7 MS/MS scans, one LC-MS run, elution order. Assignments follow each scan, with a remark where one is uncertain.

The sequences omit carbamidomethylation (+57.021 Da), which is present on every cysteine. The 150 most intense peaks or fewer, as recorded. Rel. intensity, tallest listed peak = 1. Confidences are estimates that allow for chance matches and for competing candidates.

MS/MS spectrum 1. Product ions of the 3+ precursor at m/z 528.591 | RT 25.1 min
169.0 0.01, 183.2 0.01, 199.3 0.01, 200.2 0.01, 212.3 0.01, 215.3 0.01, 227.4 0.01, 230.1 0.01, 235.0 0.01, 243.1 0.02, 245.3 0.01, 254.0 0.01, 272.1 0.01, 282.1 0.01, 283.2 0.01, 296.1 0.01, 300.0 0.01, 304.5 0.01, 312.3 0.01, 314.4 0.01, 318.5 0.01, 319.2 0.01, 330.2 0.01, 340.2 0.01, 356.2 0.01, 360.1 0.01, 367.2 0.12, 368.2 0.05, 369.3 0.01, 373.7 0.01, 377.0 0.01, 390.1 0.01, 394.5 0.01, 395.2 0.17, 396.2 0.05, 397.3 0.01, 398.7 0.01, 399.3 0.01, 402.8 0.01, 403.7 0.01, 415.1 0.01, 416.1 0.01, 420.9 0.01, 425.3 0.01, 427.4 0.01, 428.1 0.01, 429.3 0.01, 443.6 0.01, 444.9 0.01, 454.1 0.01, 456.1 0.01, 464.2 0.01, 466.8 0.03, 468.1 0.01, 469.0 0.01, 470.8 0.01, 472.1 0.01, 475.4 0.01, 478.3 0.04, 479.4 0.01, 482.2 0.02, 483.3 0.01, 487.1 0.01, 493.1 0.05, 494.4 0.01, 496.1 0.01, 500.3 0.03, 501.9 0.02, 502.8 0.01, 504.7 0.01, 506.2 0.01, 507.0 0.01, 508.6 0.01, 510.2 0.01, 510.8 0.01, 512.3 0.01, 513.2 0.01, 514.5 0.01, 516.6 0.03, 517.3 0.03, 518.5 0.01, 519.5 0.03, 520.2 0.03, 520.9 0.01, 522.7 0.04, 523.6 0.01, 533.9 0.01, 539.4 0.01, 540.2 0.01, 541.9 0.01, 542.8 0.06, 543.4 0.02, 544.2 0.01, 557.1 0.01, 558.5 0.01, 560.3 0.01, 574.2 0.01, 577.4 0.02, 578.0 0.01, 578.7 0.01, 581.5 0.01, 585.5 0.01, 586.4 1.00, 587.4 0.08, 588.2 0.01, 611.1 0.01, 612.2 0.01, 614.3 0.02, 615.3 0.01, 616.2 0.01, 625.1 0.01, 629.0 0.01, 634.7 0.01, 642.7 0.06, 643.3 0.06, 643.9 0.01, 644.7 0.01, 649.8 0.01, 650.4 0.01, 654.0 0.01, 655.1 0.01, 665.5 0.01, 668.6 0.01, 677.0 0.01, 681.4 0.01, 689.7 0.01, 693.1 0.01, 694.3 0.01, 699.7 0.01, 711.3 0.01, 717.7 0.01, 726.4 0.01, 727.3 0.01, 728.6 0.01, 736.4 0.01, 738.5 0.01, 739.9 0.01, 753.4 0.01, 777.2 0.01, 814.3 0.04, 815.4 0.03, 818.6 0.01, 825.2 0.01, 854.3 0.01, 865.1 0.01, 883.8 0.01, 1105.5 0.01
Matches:
1) EGLISEDELHQGEK	90%
Monoisotopic mass: 1582.7475 Da
Matched intensity: 59%
Taxon: Eubacterium limosum
Annotated peaks:
478.3  y8^2+
542.8  y9^2+
586.4  y10^2+
642.7  y11^2+
466.8  y12^3+
500.3  b5
577.4  y10-H2O^2+
395.2  b4-H2O
482.2  b5-H2O
522.7  precursor-H2O^3+
396.2  b4-H2O iso1
483.3  b5-H2O iso1

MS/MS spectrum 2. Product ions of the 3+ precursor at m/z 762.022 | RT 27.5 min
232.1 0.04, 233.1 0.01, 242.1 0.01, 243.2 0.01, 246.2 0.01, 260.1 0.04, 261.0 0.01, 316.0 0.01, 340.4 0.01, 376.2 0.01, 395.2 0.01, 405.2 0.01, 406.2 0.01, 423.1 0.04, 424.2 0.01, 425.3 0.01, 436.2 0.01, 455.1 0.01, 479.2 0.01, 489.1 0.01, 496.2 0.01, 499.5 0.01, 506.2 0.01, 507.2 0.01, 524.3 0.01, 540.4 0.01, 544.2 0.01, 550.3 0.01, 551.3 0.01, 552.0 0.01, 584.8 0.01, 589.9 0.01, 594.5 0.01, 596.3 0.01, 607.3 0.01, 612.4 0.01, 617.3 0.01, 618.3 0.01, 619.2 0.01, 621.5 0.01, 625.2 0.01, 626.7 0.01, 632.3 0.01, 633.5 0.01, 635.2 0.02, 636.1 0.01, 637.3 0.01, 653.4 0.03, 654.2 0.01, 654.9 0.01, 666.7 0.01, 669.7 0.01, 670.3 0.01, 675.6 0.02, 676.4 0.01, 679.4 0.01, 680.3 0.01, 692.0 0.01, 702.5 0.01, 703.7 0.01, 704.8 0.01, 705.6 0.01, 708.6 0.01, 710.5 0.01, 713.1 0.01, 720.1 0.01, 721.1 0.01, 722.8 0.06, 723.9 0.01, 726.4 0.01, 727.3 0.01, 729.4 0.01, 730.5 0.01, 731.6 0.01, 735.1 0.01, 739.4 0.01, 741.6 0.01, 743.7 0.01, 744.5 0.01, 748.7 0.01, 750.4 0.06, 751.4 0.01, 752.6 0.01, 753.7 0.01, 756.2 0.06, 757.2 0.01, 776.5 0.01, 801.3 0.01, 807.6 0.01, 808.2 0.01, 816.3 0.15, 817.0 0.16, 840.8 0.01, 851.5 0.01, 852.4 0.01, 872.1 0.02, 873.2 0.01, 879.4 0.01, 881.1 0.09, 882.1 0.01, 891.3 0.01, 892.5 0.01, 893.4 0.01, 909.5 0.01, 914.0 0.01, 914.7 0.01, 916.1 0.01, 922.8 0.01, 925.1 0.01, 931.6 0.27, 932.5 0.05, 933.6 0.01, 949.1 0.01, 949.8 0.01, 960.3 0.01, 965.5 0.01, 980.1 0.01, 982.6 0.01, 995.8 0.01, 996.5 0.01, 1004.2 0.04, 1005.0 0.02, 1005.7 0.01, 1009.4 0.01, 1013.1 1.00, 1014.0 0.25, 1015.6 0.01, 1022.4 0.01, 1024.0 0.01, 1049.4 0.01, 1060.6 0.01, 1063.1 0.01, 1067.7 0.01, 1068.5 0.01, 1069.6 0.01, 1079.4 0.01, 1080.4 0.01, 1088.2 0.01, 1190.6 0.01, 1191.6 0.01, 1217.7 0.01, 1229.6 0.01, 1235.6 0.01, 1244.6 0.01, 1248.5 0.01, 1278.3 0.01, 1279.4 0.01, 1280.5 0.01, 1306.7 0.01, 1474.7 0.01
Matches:
1) CVYTEPEVAGVGLTEKDCEK	90%
Monoisotopic mass: 2283.0399 Da
Matched intensity: 65%
Annotated peaks:
816.3  y15^2+
881.1  y16^2+
931.6  y17^2+
1013.1  y18^2+
260.1  b2
423.1  b3
653.4  b5
750.4  b6
872.1  y16-H2O^2+
1004.2  y18-H2O^2+
635.2  b5-H2O
232.1  a2
756.2  precursor-H2O^3+
424.2  b3 iso1
636.1  b5-H2O iso1
751.4  b6 iso1

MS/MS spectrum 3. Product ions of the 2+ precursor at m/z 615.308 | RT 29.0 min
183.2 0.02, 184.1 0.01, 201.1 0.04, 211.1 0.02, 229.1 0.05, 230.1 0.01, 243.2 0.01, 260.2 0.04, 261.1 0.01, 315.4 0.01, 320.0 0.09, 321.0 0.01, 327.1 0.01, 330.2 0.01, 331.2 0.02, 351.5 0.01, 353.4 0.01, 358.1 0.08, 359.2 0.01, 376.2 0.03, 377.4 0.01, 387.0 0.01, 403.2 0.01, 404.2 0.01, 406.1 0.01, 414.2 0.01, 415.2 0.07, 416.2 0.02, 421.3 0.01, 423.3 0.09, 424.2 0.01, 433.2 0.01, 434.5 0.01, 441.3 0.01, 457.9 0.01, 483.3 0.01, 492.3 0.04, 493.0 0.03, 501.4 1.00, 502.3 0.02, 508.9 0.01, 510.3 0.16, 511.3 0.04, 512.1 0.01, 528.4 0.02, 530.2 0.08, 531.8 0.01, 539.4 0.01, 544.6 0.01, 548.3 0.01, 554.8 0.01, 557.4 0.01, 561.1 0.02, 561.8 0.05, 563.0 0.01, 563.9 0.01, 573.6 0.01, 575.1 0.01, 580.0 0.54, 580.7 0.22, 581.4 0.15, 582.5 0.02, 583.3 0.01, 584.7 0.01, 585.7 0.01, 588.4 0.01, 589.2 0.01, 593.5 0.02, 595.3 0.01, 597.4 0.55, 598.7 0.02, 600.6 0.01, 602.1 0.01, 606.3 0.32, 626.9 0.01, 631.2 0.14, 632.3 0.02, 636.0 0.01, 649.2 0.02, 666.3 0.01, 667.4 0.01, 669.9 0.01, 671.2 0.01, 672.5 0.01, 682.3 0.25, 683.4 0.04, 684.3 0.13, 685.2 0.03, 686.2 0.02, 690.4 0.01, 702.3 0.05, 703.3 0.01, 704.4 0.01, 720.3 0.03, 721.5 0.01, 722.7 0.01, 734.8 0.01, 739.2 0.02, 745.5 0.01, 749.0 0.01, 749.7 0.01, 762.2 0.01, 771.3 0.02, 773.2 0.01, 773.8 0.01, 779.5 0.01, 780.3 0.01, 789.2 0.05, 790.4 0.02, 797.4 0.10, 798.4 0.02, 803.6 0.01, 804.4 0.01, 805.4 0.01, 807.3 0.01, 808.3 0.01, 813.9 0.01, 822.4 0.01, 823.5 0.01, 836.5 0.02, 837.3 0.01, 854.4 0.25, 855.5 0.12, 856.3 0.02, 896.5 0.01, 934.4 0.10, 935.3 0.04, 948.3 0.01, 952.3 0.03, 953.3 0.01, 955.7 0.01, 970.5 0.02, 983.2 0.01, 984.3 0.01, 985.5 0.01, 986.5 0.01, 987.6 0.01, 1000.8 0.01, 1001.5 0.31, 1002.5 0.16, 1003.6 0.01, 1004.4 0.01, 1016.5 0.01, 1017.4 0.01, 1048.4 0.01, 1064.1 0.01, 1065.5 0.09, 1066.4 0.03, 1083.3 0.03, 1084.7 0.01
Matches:
1) EVFGDTASYLK	99%
Monoisotopic mass: 1228.5976 Da
Matched intensity: 59%
Annotated peaks:
260.2  y2
423.3  y3
510.3  y4
581.4  y5
682.3  y6
797.4  y7
854.4  y8
1001.5  y9
501.4  y9^2+
229.1  b2
376.2  b3
720.3  b7
1083.3  b10
211.1  b2-H2O
358.1  b3-H2O
415.2  b4-H2O
530.2  b5-H2O
631.2  b6-H2O
702.3  b7-H2O
789.2  b8-H2O
1065.5  b10-H2O
201.1  a2
606.3  precursor-H2O^2+
359.2  b3-H2O iso1
377.4  b3 iso1
416.2  b4-H2O iso1
424.2  y3 iso1
511.3  y4 iso1
582.5  y5 iso1
632.3  b6-H2O iso1
683.4  y6 iso1
703.3  b7-H2O iso1
721.5  b7 iso1
790.4  b8-H2O iso1
798.4  y7 iso1
855.5  y8 iso1
1002.5  y9 iso1
1066.4  b10-H2O iso1

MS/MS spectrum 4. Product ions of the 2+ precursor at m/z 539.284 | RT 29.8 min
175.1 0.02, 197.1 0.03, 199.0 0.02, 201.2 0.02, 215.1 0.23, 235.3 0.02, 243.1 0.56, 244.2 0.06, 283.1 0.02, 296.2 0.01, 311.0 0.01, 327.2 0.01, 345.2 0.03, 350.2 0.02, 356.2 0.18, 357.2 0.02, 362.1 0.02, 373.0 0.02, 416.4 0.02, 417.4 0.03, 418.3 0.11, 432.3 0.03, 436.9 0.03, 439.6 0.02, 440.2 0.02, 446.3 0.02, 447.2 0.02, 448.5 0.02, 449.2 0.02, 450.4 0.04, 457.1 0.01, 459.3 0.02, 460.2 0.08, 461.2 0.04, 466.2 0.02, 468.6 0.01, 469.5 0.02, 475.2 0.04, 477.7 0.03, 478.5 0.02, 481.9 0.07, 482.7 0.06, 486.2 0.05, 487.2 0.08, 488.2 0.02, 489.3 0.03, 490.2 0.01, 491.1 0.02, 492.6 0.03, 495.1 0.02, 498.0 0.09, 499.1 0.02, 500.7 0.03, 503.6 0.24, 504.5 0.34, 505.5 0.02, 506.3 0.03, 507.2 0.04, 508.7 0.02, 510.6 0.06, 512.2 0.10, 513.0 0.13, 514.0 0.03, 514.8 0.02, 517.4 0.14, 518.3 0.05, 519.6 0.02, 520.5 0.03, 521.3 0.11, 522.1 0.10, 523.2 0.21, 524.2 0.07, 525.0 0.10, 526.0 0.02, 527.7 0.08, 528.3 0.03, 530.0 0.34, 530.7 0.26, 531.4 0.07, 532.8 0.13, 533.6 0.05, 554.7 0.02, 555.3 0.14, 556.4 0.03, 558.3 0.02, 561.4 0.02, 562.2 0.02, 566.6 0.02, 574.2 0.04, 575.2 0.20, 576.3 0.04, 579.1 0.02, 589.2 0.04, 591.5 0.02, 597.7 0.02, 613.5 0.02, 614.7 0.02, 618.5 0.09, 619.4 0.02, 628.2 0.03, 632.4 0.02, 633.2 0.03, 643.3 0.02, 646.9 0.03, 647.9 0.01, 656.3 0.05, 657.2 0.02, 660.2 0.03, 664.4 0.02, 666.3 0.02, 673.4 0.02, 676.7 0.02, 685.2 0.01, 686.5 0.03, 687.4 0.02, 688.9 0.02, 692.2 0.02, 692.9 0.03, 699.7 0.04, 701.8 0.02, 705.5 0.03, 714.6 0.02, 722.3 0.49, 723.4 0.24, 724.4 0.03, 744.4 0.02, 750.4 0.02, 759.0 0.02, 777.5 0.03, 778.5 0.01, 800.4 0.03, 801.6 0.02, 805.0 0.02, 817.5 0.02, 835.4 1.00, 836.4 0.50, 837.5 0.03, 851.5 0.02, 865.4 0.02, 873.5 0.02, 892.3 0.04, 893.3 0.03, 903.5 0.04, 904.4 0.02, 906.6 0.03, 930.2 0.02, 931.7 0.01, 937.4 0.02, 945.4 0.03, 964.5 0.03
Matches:
1) IEIFDDAVR	99%
Monoisotopic mass: 1076.5502 Da
Matched intensity: 43%
Annotated peaks:
345.2  y3
460.2  y4
575.2  y5
722.3  y6
835.4  y7
418.3  y7^2+
964.5  y8
243.1  b2
356.2  b3
903.5  b8
215.1  a2
530.0  precursor-H2O^2+
357.2  b3 iso1
576.3  y5 iso1
723.4  y6 iso1
836.4  y7 iso1
904.4  b8 iso1

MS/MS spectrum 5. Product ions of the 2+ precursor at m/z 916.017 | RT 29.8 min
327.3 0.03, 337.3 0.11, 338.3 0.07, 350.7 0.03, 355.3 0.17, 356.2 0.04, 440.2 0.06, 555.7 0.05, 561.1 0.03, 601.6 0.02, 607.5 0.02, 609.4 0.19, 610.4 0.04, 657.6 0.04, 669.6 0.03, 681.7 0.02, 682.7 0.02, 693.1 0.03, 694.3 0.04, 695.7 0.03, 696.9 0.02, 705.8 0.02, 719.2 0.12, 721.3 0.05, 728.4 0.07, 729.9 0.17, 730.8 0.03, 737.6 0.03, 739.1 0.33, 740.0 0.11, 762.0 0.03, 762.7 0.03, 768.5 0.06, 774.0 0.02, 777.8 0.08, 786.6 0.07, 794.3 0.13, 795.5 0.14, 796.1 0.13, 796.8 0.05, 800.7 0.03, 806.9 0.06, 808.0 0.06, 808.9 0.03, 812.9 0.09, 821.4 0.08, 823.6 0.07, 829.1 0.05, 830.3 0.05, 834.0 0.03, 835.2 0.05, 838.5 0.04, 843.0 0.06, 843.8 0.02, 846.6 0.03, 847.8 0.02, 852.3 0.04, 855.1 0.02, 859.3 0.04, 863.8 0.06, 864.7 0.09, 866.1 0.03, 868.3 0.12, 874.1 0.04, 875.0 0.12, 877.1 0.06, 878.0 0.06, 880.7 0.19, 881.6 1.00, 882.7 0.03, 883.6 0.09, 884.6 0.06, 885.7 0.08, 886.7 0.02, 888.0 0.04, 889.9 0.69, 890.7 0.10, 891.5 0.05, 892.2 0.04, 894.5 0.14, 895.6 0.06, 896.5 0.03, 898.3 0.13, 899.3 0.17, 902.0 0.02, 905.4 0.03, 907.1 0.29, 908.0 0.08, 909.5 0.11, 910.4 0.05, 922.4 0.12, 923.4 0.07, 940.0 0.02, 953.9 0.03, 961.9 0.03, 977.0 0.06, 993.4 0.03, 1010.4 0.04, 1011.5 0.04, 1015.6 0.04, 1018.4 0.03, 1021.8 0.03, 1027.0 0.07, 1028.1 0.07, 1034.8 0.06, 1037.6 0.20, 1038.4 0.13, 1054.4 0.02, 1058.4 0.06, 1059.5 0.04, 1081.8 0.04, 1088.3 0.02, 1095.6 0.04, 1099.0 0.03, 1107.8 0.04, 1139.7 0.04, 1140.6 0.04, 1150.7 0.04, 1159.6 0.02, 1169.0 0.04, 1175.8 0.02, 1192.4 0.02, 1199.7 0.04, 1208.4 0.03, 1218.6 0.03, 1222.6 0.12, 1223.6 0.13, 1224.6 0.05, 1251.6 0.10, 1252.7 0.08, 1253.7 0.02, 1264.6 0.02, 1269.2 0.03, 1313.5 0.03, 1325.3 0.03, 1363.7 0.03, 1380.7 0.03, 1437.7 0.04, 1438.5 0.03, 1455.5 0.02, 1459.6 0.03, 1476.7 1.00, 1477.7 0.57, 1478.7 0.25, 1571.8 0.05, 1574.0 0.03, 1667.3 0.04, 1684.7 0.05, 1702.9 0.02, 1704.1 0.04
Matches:
1) KLIPQTIDTPDYSVLK	50%
2) KLIPQTLDTPDYSVLK	50%
Mass alone cannot separate the I and L versions.
Annotated peaks (first sequence):
609.4  y5
821.4  y7
922.4  y8
1037.6  y9
1150.7  y10
1251.6  y11
1476.7  y13
739.1  y13^2+
795.5  y14^2+
1702.9  y15
355.3  b3
794.3  b7
909.5  b8
1010.4  b9
1222.6  b11
905.4  y8-NH3
729.9  y13-H2O^2+
337.3  b3-H2O
327.3  a3
881.6  a8
907.1  precursor-H2O^2+
356.2  b3 iso1
610.4  y5 iso1
910.4  b8 iso1
923.4  y8 iso1
1038.4  y9 iso1
1252.7  y11 iso1
1477.7  y13 iso1

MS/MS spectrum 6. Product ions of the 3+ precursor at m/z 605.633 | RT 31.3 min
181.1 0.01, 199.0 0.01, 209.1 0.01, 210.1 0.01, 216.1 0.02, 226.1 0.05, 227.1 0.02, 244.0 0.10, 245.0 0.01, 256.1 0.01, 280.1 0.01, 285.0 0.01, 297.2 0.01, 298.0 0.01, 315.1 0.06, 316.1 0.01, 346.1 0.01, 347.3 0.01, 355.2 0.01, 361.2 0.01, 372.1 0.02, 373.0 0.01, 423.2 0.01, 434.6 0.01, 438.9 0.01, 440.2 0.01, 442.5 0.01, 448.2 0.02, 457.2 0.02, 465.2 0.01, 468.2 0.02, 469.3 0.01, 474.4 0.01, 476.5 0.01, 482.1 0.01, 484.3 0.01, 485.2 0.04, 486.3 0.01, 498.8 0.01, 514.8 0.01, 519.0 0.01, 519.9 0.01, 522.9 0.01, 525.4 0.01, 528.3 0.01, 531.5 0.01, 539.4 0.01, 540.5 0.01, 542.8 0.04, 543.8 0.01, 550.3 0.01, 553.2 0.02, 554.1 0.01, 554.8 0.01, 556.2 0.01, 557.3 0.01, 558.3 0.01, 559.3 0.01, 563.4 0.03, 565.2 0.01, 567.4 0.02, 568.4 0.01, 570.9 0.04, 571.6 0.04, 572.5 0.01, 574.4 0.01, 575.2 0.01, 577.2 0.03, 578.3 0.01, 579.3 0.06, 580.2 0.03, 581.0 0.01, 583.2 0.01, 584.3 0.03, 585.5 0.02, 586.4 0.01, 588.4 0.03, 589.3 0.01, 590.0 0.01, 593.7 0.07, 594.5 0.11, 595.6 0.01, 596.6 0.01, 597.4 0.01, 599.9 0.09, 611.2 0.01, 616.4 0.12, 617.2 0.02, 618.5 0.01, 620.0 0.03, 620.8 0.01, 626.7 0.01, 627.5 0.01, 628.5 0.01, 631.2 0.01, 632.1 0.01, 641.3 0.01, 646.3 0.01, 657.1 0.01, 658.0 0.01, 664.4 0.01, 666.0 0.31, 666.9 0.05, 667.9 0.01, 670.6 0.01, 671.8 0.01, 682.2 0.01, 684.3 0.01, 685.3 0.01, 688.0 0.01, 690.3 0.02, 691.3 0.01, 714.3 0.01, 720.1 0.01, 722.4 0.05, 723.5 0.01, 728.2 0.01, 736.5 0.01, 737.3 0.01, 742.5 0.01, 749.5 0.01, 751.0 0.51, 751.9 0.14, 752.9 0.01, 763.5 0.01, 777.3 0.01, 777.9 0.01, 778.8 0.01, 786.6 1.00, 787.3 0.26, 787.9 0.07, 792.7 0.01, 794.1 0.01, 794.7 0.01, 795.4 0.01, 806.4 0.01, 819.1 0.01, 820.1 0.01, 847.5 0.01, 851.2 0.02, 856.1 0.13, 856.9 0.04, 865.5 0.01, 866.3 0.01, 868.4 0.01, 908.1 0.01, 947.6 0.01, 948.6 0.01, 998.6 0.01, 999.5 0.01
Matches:
1) NEAGIVFHQELESWR	99%
Monoisotopic mass: 1813.8747 Da
Matched intensity: 57%
Taxon: Eubacterium limosum
Annotated peaks:
577.2  y4
542.8  y8^2+
616.4  y9^2+
666.0  y10^2+
722.4  y11^2+
751.0  y12^2+
786.6  y13^2+
244.0  b2
315.1  b3
372.1  b4
485.2  b5
584.3  b6
563.4  b10^2+
620.0  b11^2+
226.1  b2-H2O
216.1  a2
599.9  precursor-H2O^3+
373.0  b4 iso1
486.3  b5 iso1
578.3  y4 iso1

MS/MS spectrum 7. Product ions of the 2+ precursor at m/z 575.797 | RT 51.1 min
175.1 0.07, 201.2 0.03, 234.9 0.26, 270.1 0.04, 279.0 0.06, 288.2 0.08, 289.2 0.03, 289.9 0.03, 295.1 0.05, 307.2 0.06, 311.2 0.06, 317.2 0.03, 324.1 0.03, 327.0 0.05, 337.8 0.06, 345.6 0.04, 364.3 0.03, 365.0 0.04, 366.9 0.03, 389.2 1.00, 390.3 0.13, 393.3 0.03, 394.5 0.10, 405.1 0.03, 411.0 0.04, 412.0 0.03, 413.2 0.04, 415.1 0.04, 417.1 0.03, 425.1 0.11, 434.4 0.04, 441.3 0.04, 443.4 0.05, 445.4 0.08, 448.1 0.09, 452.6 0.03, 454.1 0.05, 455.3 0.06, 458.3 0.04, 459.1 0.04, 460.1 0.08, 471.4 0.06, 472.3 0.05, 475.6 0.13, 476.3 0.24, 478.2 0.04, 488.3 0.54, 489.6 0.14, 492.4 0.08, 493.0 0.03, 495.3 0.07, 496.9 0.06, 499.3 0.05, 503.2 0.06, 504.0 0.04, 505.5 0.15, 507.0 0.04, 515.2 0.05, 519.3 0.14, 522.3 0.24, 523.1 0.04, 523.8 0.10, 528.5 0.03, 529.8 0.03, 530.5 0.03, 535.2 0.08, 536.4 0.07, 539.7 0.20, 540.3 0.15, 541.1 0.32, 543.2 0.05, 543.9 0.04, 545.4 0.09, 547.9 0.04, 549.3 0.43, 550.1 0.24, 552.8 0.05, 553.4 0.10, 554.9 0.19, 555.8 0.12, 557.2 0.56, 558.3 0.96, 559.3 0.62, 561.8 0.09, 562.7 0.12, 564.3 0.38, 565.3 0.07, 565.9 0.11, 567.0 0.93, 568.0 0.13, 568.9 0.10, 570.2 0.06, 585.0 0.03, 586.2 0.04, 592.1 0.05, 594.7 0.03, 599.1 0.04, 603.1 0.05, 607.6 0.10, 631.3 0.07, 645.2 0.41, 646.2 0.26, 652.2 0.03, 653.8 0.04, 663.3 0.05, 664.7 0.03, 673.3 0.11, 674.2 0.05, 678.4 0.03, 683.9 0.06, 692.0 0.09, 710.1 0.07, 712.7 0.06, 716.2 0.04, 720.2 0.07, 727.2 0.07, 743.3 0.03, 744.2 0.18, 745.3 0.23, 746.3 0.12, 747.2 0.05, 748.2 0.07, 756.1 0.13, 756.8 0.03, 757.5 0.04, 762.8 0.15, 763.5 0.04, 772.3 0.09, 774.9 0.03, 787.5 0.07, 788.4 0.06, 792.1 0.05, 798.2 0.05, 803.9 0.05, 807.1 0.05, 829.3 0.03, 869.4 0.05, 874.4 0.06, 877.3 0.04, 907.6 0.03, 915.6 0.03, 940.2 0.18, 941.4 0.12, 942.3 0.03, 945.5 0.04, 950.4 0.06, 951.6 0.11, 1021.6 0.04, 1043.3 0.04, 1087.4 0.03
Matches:
1) EAYNNAVTIR	99%
Monoisotopic mass: 1149.5778 Da
Matched intensity: 30%
Annotated peaks:
175.1  y1
288.2  y2
389.2  y3
488.3  y4
559.3  y5
673.3  y6
787.5  y7
394.5  y7^2+
1021.6  y9
201.2  b2
364.3  b3
478.2  b4
663.3  b6
460.1  b4-H2O
645.2  b6-H2O
744.2  b7-H2O
745.3  b7-NH3
567.0  precursor-H2O^2+
390.3  y3 iso1
674.2  y6 iso1
746.3  b7-NH3 iso1

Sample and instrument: The origin of the sample is Eubacterium limosum. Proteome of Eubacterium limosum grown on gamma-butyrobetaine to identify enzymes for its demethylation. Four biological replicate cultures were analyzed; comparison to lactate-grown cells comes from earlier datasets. Sample conditions: strain: ATCC 8486; genome: CP019962.1; material: cells; treatment: gamma-butyrobetaine as growth substrate; dose: 50 mM; medium: defined anaerobic low salt medium. The digest was prepared with trypsin. Spectra from Orbitrap Fusion. The fragment scans are low resolution (about ±0.5 m/z).